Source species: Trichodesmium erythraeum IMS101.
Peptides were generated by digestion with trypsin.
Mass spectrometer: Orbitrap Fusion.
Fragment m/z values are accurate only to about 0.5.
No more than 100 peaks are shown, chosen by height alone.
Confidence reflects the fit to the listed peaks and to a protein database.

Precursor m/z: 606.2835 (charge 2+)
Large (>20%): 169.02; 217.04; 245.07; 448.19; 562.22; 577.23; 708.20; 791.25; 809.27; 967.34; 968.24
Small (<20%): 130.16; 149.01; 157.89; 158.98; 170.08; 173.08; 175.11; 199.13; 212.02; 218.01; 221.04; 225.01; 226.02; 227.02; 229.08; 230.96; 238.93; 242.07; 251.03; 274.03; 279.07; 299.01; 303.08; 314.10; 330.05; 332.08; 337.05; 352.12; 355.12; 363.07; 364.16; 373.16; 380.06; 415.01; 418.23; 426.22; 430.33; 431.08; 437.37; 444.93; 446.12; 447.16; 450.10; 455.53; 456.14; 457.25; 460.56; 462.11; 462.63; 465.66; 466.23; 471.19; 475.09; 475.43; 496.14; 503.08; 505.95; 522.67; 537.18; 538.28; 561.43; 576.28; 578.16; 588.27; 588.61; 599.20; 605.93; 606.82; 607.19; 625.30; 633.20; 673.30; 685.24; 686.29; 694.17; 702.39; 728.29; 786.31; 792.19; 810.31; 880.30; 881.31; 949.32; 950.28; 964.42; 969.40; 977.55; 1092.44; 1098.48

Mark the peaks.
175.11: y1; 448.19: y3; 577.23: y4; 708.20: y5; 809.27: y6; 880.30: y7; 967.34: y8; 1098.48: y9; 245.07: b2; 332.08: b3; 791.25: y6-H2O; 949.32: y8-H2O; 314.10: b3-H2O; 217.04: a2; 578.16: y4 isotope; 792.19: y6-H2O isotope; 810.31: y6 isotope; 950.28: y8-H2O isotope; 968.24: y8 isotope

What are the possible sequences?
LMSATMEC[+57.0215]LR (0.99)

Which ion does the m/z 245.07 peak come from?
m/z: 245.07 | Ion: b2 | Description: the first 2 residues (LM), charge 1+

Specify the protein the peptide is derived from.
GCN5-related N-acetyltransferase (Tery_3397, Q10Z26), residues 96 to 105.

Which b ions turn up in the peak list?
b2 and b3.